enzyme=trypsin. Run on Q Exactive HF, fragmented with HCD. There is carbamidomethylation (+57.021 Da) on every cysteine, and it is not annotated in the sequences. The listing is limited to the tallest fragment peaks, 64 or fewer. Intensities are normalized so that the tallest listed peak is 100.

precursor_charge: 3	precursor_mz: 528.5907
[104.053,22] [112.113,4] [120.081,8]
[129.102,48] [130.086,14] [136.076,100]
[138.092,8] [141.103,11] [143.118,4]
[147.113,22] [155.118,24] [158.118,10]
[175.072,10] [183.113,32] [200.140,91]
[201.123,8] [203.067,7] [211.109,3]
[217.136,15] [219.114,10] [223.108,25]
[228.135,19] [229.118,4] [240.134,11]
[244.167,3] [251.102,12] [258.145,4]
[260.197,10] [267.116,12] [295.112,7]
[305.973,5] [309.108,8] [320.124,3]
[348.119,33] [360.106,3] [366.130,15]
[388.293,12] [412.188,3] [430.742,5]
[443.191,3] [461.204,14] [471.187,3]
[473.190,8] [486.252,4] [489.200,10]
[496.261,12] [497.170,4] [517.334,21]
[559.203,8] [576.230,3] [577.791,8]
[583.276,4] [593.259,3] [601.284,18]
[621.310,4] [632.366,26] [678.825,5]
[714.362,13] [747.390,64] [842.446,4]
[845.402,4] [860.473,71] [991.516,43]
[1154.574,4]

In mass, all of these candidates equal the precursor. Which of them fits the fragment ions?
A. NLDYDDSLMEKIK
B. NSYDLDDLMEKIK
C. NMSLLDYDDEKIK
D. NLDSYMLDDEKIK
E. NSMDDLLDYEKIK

Candidate D: NLDSYMLDDEKIK. Per candidate, the matched b and y ions number 7 for A, 7 for B, 6 for C, 16 for D and 4 for E.

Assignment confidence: 99%
Annotation: 104.053 (immonium M); 129.102 (y1-H2O); 130.086 (y1-NH3); 136.076 (immonium Y); 147.113 (y1); 175.072 (internal-DS-CO); 200.140 (a2); 201.123 (internal-LD-CO); 203.067 (internal-DS); 211.109 (b2-NH3); 223.108 (internal-SY-CO); 228.135 (b2); 229.118 (internal-LD); 240.134 (internal-EK-H2O); 251.102 (internal-SY); 258.145 (internal-EK); 260.197 (y2); 267.116 (internal-YM-CO); 295.112 (internal-YM); 348.119 (internal-DSY-H2O); 360.106 (internal-DDE); 366.130 (internal-DSY); 388.293 (y3); 412.188 (b4-H2O); 430.742 (y7(2+)); 473.190 (internal-LDDE); 496.261 (y8(2+)); 497.170 (internal-DSYM); 517.334 (y4); 576.230 (b5-NH3); 577.791 (y9(2+)); 593.259 (b5); 621.310 (y10(2+)); 632.366 (y5); 678.825 (y11(2+)); 747.390 (y6); 860.473 (y7); 991.516 (y8); 1154.574 (y9)